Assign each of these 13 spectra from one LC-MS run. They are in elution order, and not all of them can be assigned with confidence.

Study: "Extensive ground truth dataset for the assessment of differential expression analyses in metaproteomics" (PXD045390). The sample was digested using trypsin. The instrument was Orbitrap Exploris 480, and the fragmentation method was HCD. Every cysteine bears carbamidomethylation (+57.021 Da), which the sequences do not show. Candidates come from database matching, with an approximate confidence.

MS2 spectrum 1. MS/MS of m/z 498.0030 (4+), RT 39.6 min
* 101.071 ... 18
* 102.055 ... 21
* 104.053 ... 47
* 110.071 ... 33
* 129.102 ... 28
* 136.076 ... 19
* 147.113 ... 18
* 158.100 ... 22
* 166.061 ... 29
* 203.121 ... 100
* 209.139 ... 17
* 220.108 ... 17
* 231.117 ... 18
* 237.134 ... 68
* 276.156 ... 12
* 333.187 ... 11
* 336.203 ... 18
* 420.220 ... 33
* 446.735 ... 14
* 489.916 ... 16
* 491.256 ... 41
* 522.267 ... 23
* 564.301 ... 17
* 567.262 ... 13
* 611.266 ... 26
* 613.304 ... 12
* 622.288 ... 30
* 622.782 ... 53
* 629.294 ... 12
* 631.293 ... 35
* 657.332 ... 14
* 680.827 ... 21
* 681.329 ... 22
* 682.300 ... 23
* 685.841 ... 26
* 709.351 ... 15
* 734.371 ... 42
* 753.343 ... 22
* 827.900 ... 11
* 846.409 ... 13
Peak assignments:
- y3 +ASR, 333.187
- y4 +S, 420.220
- y5 +A, 491.256
- y10(2+), 564.301
- y12(2+) +GE, 657.332
- y13(2+) +G, 685.841
- y14(2+) +P, 734.371
- y14(3+), 489.916
- b2 +VH, 237.134
- b3 +V, 336.203
- b5 +GE, 522.267
- a2, 209.139
- imm E, 102.055
- imm H, 110.071
Sequence: VHVGEPGGEHRETIASASR
P(correct): 99%
Alternative assignments: none

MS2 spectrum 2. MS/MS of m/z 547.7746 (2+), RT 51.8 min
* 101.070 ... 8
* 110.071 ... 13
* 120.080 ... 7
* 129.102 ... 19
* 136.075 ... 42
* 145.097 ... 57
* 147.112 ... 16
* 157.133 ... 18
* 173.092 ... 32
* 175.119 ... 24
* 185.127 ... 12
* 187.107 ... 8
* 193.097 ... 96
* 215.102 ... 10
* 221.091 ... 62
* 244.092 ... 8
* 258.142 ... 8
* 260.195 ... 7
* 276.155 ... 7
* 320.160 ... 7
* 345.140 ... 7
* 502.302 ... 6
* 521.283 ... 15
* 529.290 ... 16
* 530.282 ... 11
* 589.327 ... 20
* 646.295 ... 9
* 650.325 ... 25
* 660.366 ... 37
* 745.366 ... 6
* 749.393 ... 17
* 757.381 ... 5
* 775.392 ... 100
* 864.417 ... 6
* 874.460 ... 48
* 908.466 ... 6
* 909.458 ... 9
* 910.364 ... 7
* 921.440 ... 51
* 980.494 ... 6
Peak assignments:
- y1 +K, 147.112
- y2 +L, 260.195
- y5 +NGA, 502.302
- y6 +S, 589.327
- y7 +A, 660.366
- y8 +D, 775.392
- y9 +V, 874.460
- b2 +GY, 221.091
- b3 +V, 320.160
- y1-H2O, 129.102
- y8-H2O, 757.381
- a2, 193.097
- int AL-CO, 157.133
- int AL, 185.127
- int VD-CO, 187.107
- int VD, 215.102
- imm Y, 136.075
Sequence: GYVDASNGALK
P(correct): 99%
Alternative assignments: none

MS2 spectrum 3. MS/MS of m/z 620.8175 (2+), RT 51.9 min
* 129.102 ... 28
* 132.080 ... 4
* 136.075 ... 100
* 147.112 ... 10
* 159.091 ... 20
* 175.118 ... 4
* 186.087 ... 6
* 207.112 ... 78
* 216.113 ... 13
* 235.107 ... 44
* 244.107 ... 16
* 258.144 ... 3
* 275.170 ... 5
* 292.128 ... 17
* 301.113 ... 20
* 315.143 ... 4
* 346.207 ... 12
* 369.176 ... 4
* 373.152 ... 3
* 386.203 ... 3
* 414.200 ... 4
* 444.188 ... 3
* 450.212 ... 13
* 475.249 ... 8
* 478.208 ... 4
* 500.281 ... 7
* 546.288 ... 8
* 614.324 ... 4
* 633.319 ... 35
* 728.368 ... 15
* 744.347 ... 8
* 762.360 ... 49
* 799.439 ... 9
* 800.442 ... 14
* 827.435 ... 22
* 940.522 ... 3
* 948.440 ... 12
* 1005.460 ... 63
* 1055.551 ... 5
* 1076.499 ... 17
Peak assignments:
- y1 +R, 175.118
- y4 +PEV, 500.281
- y5 +N, 614.324
- y6 +N, 728.368
- y7 +V, 827.435
- y8 +I, 940.522
- y9 +D, 1055.551
- b2 +AN, 186.087
- b3 +D, 301.113
- b4 +I, 414.200
- y3-NH3, 386.203
Sequence: ANDIVNNPEVR
P(correct): 90%
Alternative assignments: none
Probably mixed in: YAGWESAEAQK (2+), giving y1 147.112, b2 235.107, y2 275.170, b3 292.128, y3 346.207, y4 475.249, b4 478.208, y5 546.288, y6 633.319, y7 762.360, y8 948.440, y9 1005.460, y10 1076.499

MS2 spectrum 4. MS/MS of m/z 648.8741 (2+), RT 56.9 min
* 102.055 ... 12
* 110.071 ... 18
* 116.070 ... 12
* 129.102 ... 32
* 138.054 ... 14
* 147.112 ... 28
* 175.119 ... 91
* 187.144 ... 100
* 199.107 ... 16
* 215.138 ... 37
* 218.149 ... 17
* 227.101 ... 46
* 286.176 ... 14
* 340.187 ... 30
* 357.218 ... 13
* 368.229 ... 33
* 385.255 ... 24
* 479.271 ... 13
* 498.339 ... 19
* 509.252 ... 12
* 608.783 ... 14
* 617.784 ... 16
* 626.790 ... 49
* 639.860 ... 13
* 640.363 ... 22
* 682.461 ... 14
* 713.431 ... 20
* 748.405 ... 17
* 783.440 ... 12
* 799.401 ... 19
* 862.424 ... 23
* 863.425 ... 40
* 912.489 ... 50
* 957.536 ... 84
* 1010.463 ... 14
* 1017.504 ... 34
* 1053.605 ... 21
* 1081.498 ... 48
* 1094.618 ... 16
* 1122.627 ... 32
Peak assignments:
- y1 +R, 175.119
- y3 +PL, 385.255
- y4 +L, 498.339
- y6 +AI, 682.461
- y9 +ENQ, 1053.605
- b7, 799.401
- b8 +L, 912.489
- b10 +PL, 1122.627
- y3-NH3, 368.229
- precursor-H2O(2+), 639.860
- precursor-NH3(2+), 640.363
- imm E, 102.055
Sequence: SRENQAILPLR
P(correct): 99%
Alternative assignments: none

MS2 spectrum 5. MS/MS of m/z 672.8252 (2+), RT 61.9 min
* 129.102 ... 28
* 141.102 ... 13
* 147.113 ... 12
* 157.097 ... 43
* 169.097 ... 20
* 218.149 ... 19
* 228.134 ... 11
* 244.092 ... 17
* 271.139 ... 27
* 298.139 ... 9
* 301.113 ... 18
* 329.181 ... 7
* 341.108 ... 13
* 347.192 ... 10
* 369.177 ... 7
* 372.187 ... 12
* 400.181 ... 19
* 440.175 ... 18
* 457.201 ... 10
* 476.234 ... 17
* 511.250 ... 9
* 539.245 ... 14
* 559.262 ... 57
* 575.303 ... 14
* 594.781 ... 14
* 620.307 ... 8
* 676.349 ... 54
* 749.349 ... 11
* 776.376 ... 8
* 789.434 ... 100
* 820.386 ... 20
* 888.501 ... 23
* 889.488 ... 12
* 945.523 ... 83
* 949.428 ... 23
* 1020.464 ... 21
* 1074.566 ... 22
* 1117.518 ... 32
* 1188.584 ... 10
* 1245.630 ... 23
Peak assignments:
- y1 +K, 147.113
- y2 +A, 218.149
- y3 +E, 347.192
- y6 +AAM, 620.307
- y7 +E, 749.349
- y8 +A, 820.386
- y9 +E, 949.428
- y10 +A, 1020.464
- y11 +P, 1117.518
- y11(2+), 559.262
- y12(2+) +A, 594.781
- b2 +GV, 157.097
- b3 +A, 228.134
- y3-H2O, 329.181
- a2, 129.102
- int PAE, 298.139
- int APAE, 369.177
Sequence: GVAPAEAEAAMEAK
P(correct): 99%
Alternative assignments: none
Probably mixed in: VGNEGVITVEEAK (2+), giving b3 271.139, b4 400.181, b5 457.201, y4 476.234, y5 575.303, y6 676.349, y7 789.434, y8 888.501, y9 945.523, y10 1074.566, y12 1245.630

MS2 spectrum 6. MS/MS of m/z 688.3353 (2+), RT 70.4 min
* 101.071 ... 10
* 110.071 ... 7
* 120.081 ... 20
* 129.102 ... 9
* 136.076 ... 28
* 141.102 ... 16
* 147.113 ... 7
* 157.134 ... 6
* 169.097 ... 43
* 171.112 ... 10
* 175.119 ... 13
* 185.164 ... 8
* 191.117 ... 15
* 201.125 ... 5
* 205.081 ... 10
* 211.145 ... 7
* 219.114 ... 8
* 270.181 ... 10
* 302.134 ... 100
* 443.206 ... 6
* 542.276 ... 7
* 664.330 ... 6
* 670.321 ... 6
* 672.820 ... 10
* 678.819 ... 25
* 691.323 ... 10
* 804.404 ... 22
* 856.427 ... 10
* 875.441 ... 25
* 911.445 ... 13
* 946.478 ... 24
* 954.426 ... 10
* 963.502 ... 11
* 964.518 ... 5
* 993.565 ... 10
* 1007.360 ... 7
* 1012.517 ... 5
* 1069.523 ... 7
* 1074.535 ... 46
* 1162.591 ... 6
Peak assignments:
- y2 +AD, 205.081
- y3 +P, 302.134
- b2 +AF, 219.114
- b6, 691.323
- b7 +L, 804.404
- b8 +A, 875.441
- b9 +A, 946.478
- b10 +Q, 1074.535
- a2, 191.117
- int PA-CO, 141.102
- int PA, 169.097
- imm Q, 101.071
- imm H, 110.071
- imm F, 120.081
- imm Y, 136.076
Sequence: AFYATHLAAQPAD
P(correct): 99%
Alternative assignments: none

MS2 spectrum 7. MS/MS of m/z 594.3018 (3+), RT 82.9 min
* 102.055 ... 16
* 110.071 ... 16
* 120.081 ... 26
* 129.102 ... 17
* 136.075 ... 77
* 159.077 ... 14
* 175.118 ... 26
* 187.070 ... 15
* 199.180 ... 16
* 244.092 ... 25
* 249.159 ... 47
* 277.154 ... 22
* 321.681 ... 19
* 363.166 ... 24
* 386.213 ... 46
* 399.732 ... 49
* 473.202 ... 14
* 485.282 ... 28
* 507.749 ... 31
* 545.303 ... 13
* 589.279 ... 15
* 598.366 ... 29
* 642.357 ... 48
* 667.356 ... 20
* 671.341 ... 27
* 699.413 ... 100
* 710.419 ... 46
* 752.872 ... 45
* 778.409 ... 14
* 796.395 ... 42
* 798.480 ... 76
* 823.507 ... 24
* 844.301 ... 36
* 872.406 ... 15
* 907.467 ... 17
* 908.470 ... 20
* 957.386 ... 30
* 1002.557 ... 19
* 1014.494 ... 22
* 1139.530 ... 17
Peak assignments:
- y1 +R, 175.118
- y7(2+), 399.732
- y12(2+), 671.341
- y13(2+) +Y, 752.872
- b2 +LY, 277.154
- a2, 249.159
- imm E, 102.055
- imm Y, 136.075
Sequence: LYYAELDDPAEIGRR
P(correct): 90%
Alternative assignments: none
Probably mixed in: GEGFVTLVPNR (2+), giving b2 187.070, b3 244.092, y3 386.213, y4 485.282, y5 598.366, y6 699.413, y7 798.480

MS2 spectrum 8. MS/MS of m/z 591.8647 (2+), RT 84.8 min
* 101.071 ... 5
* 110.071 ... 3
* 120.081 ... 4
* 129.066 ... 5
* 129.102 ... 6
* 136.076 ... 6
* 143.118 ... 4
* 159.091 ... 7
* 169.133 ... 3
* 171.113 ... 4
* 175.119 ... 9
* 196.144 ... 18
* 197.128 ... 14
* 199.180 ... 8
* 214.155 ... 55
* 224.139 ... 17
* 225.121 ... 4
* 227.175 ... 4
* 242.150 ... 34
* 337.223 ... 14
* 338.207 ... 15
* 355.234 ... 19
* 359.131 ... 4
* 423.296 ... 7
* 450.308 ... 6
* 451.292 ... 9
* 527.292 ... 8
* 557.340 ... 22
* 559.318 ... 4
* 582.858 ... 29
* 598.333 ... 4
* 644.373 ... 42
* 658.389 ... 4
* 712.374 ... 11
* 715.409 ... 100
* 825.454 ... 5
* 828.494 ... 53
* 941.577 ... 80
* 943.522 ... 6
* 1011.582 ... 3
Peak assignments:
- y1 +R, 175.119
- y5, 557.340
- y6 +S, 644.373
- y7 +A, 715.409
- y8 +I, 828.494
- y9 +L, 941.577
- b2 +QI, 242.150
- b3 +L, 355.234
- b2-H2O, 224.139
- b2-NH3, 225.121
- b3-H2O, 337.223
- b3-NH3, 338.207
- b4-H2O, 450.308
- b4-NH3, 451.292
- a1, 101.071
- a2, 214.155
- precursor-H2O(2+), 582.858
- int IL-CO, 199.180
- int IL, 227.175
Sequence: QILIASPTALR
P(correct): 99%
Alternative assignments: none
Probably mixed in: DGWLNAPPGTR (2+), giving y5 527.292, y6 598.333, y7 712.374, y8 825.454

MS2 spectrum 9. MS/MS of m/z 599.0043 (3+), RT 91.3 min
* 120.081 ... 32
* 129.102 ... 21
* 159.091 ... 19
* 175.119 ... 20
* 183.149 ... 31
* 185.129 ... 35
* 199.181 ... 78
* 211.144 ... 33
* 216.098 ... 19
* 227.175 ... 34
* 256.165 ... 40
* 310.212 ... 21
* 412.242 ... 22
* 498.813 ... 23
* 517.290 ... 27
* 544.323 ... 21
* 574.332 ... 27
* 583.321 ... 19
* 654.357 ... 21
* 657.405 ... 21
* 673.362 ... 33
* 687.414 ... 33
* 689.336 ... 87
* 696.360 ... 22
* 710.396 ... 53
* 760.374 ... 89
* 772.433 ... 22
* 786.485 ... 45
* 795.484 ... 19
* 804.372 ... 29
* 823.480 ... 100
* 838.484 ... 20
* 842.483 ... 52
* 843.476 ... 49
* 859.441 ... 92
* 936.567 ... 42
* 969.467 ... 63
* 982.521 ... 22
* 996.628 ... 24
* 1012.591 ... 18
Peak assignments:
- y1 +R, 175.119
- y4 +VWG, 517.290
- y6 +GD, 689.336
- y7 +A, 760.374
- y8 +V, 859.441
- b7, 710.396
- b8 +I, 823.480
- b8(2+), 412.242
- b9 +I, 936.567
- a8, 795.484
- imm W, 159.091
Sequence: GTLRPGQIIVAGDVWGR
P(correct): 90%
Alternative assignments: none
Probably mixed in: IAAVNALANLAR (2+), giving b2 185.129, b3 256.165, y5 544.323, y6 657.405, b9 838.484, y8 842.483, y10 1012.591

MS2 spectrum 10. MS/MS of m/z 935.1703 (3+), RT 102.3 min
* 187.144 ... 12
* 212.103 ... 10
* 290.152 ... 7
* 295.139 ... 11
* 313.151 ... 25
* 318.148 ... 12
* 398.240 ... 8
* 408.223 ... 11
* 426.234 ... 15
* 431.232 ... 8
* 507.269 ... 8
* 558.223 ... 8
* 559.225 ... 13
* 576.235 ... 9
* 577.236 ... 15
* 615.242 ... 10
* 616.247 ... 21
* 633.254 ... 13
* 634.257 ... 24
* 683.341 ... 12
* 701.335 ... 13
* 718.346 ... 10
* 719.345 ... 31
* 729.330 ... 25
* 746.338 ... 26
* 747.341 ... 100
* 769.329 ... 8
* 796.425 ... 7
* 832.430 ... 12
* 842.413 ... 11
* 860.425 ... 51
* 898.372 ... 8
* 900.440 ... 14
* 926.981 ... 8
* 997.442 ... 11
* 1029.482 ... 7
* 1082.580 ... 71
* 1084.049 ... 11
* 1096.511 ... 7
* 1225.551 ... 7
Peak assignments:
- y16(2+), 926.981
- y19(2+) +PIT, 1082.580
- b4, 426.234
- b4-H2O, 408.223
- a2, 187.144
- a4, 398.240
Sequence: TIPNTIPITPELIASHGLKPDEYQR
P(correct): 60%
Alternative assignments: none

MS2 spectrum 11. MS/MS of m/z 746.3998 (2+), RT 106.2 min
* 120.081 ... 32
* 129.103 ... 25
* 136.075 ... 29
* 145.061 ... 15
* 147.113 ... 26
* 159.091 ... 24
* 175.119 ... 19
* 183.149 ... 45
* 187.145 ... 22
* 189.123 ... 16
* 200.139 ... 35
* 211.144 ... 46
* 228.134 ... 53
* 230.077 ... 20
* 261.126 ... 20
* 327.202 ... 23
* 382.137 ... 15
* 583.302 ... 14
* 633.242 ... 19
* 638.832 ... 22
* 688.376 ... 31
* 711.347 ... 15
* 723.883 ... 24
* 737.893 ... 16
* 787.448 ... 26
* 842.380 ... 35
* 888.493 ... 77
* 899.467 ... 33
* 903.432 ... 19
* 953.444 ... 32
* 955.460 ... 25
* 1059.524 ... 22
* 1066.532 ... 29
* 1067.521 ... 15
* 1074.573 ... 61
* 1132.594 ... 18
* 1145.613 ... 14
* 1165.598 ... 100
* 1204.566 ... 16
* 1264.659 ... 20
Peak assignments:
- y1 +R, 175.119
- y7, 842.380
- y8 +I, 955.460
- y10 +PL, 1165.598
- y10(2+), 583.302
- y11 +V, 1264.659
- b2 +QV, 228.134
- b3 +V, 327.202
- a2, 200.139
- precursor-NH3(2+), 737.893
- imm F, 120.081
- imm Y, 136.075
Sequence: QVVPLIGQDFYGR
P(correct): 90%
Alternative assignments: none
Probably mixed in: SSDGAWTVNQWLK (2+), giving y1 147.113, y5 688.376, y6 787.448, y7 888.493, y8 1074.573, y9 1145.613

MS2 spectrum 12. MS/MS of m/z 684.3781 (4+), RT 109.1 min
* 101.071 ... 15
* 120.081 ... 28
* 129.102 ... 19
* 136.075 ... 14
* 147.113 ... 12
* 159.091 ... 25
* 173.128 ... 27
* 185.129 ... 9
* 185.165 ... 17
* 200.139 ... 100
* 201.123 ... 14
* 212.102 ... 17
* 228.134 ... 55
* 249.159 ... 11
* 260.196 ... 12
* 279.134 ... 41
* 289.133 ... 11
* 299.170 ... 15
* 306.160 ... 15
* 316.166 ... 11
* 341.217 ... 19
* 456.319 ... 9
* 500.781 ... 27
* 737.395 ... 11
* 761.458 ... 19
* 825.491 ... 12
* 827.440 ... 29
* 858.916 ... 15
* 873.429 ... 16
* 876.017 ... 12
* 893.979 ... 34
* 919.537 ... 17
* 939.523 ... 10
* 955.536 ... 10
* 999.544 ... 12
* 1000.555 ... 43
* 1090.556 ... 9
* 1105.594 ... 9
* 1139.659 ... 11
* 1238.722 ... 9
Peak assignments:
- y1 +K, 147.113
- y7, 827.440
- y8 +K, 955.536
- y10 +AL, 1139.659
- y11 +V, 1238.722
- y15(2+), 825.491
- y16(2+) +T, 876.017
- y17(2+) +S, 919.537
- y18(2+) +C, 999.544
- b2 +NI, 228.134
- b3 +I, 341.217
- b7, 737.395
- y1-H2O, 129.102
- y2-NH3, 201.123
- a2, 200.139
- int IA, 185.129
- int NP, 212.102
- int IAN, 299.170
- imm Q, 101.071
- imm F, 120.081
Sequence: NIIANPNCSTAQLVVALKPLHDFAK
P(correct): 90%
Alternative assignments: none

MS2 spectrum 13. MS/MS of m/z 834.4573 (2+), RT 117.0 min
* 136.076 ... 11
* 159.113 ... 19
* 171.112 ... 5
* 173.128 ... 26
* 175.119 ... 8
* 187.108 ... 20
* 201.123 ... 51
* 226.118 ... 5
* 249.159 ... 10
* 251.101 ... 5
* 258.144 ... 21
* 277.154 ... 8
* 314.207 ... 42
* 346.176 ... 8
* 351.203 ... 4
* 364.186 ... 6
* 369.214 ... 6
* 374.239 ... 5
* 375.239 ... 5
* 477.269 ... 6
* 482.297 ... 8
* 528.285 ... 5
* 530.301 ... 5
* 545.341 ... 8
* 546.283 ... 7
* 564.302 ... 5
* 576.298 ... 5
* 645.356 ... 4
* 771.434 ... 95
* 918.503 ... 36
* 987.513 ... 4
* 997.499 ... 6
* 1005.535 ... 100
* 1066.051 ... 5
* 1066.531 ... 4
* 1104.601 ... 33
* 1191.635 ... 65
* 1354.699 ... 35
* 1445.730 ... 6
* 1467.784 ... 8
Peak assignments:
- y1 +R, 175.119
- y3 +TV, 375.239
- y5 +GL, 545.341
- y7 +PE, 771.434
- y8 +F, 918.503
- y9 +S, 1005.535
- y10 +V, 1104.601
- y11 +S, 1191.635
- y12 +Y, 1354.699
- y13 +L, 1467.784
- b2 +SI, 201.123
- b3 +L, 314.207
- b4 +Y, 477.269
- b5 +S, 564.302
- b6-H2O, 645.356
- a2, 173.128
- int GL, 171.112
- int LY-CO, 249.159
- int YS, 251.101
- int LY, 277.154
- int LYS-H2O, 346.176
- int LYS, 364.186
- imm Y, 136.076
Sequence: SILYSVSFPEGLTVR
P(correct): 99%
Alternative assignments: none
Probably mixed in: SVALSVEDGVVATYIHNAVSDGLGK (3+), giving b2 187.108, b3 258.144, y4 374.239, y6 576.298, y10 997.499, y14 1445.730